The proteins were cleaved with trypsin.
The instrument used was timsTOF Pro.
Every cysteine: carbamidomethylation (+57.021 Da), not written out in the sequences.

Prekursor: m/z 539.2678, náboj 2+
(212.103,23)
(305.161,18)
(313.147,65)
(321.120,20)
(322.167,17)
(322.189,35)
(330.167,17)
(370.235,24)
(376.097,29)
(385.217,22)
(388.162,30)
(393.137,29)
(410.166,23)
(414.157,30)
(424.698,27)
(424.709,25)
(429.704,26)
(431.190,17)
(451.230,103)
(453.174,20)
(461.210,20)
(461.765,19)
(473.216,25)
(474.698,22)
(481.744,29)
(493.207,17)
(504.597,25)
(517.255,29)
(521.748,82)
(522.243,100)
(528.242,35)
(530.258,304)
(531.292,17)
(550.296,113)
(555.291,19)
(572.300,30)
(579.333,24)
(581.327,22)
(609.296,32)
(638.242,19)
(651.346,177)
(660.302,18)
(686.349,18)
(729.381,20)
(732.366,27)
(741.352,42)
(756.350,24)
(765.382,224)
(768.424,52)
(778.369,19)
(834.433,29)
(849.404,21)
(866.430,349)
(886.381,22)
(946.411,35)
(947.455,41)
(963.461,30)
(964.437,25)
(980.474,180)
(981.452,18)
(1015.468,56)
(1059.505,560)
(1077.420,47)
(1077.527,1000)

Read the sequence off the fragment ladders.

For the precursor at m/z 539.2678 in charge state 2+, the neutral mass is 1076.521 Da.

y ladder, read from the C-terminal end, beginning with water plus a proton (19.018):
y2 322.189: +303.171 = perhaps F + R (order unknown)
y3 451.230: +129.041 = E
y4 550.296: +99.066 = V
y5 651.346: +101.050 = T
y6 765.382: +114.036 = N
y7 866.430: +101.048 = T
y8 980.474: +114.044 = N
Beyond the last y ion, up to the whole peptide (MH+): 97.05 = P

b series, read from the N-terminus, starting from a proton (1.007):
b2 212.103: +211.096 = perhaps N + P (order unknown)
b3 313.147: +101.044 = T
b5 528.242: +215.095 = perhaps N + T, or Q + S (order unknown)
b7 756.350: +228.108 = perhaps D + L/I, or E + V, or M + P (order unknown)
From the last b ion to the whole peptide (MH+ - H2O): 303.17 = perhaps F + R (order unknown)

Sequence with mass gaps: PNTNTVE{303.171}.

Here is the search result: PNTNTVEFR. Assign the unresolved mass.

FR weighs 303.170, for the gap of 303.171.
The whole peptide comes to 1076.525 Da, against 1076.521 measured.

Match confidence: 99%
Labelled peaks: 322.189 y2, 451.230 y3, 550.296 y4, 651.346 y5, 765.382 y6, 866.430 y7, 980.474 y8, 212.103 b2, 313.147 b3, 528.242 b5, 756.350 b7, 305.161 y2-NH3, 849.404 y7-NH3, 424.709 y7-H2O++, 963.461 y8-NH3, 481.744 y8-H2O++, 410.166 b4-NH3, 609.296 b6-H2O, 886.381 b8-NH3, 530.258 prec-H2O++, 1077.527 prec, 330.167 int. TVE, 431.190 int. NTNT